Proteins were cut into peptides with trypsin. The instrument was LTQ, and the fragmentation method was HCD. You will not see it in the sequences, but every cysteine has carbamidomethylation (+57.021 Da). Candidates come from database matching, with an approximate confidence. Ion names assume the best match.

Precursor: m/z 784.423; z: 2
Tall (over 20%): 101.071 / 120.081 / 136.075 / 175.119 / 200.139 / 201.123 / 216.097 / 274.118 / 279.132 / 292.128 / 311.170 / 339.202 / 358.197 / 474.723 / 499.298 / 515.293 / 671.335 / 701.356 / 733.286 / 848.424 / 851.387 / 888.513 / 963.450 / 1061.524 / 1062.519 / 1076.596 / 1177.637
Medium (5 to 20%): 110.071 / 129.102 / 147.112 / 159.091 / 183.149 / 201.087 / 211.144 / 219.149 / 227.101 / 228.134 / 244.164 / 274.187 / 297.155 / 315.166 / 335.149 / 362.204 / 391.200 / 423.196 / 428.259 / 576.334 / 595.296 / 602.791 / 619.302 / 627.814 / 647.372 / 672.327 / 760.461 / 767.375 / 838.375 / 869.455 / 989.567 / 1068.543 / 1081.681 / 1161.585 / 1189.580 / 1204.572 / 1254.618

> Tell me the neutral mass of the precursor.
Neutral mass: 1566.831 Da; formula: (m/z − 1.00728) × 2.

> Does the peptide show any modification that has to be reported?
No, none.

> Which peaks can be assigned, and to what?
| m/z | ion |
|---|---|
| 120.081 | Imm-F |
| 129.102 | y1-H2O |
| 147.112 | y1 |
| 200.139 | y2-H2O |
| 201.123 | y2-NH3 |
| 216.097 | internal SGA |
| 274.118 | b3-H2O |
| 292.128 | b3 |
| 362.204 | y4 |
| 391.200 | b4 |
| 576.334 | y6 |
| 647.372 | y7 |
| 760.461 | y8 |
| 888.513 | y10 |
| 989.567 | y11 |
| 1076.596 | y12 |
| 1177.637 | y13 |

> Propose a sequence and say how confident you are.
GSFVTSTGALATLSGAK (almost certain)

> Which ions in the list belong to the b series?
b3 and b4.

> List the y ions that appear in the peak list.
y1, y4, y6, y7, y8, y10, y11, y12 and y13.

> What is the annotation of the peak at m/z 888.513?
m/z 888.513, ion y10, the last 10 residues (GALATLSGAK), charge 1+.